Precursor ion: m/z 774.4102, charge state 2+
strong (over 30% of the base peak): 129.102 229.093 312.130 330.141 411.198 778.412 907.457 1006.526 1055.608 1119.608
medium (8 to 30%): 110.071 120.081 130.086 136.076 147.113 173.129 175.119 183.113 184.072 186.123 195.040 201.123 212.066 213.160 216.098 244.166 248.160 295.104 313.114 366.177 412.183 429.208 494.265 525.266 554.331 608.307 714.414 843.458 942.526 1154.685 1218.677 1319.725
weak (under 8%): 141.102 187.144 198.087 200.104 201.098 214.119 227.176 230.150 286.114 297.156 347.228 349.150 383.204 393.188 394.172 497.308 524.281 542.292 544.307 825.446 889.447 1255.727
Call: NNTVLVEGINM(+15.99)VTK 0.99
Mods: oxidation on M11
Molecular formula: C65H114N18O23S
Calculated mass: 1546.8025 Da
Cleavages seen: 11 of 13
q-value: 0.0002
Neutral mass: 1546.806 Da
Stretches of unproven order: G8-I9
Interpreted peaks: b3-H2O 312.130 | b2 229.093 | b4-H2O 411.198 | y10 1119.608 | b3 330.141 | y8 907.457 | y9 1006.526 | y1-H2O 129.102 | y10-CH4SO 1055.608 | y7 778.412 | b2-NH3 212.066 | y8-CH4SO 843.458 | y9-CH4SO 942.526 | b4 429.208 | y7-CH4SO 714.414 | b3-NH3 313.114 | y1 147.113 | internal TV 201.123 | y5 608.307 | y11 1218.677 | y1-NH3 130.086 | y12 1319.725 | y2 248.160 | internal TV-CO 173.129 | internal TV-H2O 183.113 | b5-NH3 525.266 | b4-NH3 412.183 | internal NT 216.098 | y4 494.265 | internal VL 213.160 | y11-CH4SO 1154.685 | internal NT-H2O 198.087 | b5 542.292 | y8-H2O 889.447 | y3 347.228 | y5-CH4SO 544.307 | b5-H2O 524.281 | y2-H2O 230.150 | y12-CH4SO 1255.727 | a2 201.098

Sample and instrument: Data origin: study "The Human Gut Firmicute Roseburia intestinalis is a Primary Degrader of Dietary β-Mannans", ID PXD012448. The sample under study is from Roseburia intestinalis L1-82. Experimental condition: strain: L1-82; genome: PRJNA30005; medium: YCFA with 0.5% acetylated galactoglucomannan; time: mid-exponential phase. The enzyme used for digestion was trypsin. Data were collected with HCD fragmentation on Q Exactive.